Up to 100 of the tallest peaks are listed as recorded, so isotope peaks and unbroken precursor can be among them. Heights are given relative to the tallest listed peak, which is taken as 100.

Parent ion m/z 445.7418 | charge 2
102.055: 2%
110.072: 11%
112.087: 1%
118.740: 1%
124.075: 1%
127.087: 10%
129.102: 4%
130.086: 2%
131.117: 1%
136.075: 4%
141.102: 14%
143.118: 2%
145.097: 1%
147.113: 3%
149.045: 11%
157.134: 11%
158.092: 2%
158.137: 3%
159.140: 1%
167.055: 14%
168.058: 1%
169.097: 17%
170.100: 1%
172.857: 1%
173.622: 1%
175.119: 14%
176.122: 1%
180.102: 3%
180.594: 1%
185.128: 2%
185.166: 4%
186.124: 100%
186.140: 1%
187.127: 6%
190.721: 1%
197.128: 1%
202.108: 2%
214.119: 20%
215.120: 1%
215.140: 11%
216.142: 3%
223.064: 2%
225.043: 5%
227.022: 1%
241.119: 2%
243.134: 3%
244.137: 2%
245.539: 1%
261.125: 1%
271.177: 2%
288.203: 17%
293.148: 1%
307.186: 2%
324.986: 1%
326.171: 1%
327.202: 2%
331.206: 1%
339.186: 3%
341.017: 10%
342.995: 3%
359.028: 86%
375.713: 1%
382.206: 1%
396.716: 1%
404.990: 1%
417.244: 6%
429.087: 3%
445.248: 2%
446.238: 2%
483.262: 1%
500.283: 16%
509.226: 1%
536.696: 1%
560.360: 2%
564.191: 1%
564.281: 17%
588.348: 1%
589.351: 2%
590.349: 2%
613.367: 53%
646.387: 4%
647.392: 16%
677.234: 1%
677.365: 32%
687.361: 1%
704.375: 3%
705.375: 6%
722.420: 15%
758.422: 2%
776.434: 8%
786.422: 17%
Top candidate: NVIM[+15.9949]EIR
Confidence: high
PTMs: oxidation on M4
Formula: C37H67N11O12S
Theoretical neutral mass: 889.4691 Da
From protein: Peptide chain release factor 1 (prfA, P45872)
Organism: Bacillus subtilis
Neutral mass: 889.469 Da
Assignments: a2 186.12, y5-CH4SO 613.37, y5 677.37, b2 214.12, y4 564.28, y2 288.20, y4-CH4SO 500.28, y1 175.12, y6 776.43, y3 417.24, a2 13C 187.13, y5^2+ 339.19, y2-NH3 271.18, y5-CH4SO^2+ 307.19, y1-NH3 158.09, immonium E 102.06, y6-H2O 758.42, b3 327.20, y1 13C 176.12, b2 13C 215.12, immonium R-NH3 112.09

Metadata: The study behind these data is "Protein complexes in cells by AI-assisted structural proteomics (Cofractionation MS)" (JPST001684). Organism: Bacillus subtilis subsp. subtilis str. 168. Experimental condition: strain: 168. The proteins were cleaved with trypsin. These spectra were measured on Q Exactive.